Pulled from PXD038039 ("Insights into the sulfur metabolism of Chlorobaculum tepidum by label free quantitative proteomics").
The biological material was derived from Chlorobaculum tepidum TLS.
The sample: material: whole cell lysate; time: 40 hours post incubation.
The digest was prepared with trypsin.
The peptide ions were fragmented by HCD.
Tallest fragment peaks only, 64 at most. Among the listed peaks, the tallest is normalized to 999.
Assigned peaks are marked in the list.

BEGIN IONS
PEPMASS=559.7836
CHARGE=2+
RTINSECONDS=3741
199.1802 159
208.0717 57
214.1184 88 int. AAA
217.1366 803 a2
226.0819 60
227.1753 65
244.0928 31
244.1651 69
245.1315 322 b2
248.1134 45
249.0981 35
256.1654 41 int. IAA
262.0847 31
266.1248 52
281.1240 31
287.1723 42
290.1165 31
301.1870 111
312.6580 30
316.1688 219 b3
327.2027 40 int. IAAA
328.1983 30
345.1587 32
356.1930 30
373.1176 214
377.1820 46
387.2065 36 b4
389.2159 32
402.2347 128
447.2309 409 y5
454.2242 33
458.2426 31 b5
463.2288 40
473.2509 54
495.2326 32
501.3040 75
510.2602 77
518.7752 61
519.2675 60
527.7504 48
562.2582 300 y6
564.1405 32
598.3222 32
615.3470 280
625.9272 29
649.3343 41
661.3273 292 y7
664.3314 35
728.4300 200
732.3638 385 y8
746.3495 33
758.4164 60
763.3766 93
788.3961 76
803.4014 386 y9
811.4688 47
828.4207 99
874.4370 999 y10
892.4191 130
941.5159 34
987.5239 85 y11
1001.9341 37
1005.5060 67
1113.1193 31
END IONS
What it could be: {"MIAAAVDGGASR": "near certain, 99%"}
Mods: none
Mass error: -2.1 ppm
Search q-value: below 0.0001
Source protein: Citramalate synthase (leuA-1, Q8KES0)
Residues: 160-171
Organism: Chlorobaculum tepidum
Precursor neutral mass: 1117.553 Da
Order taken from the database: G8-R12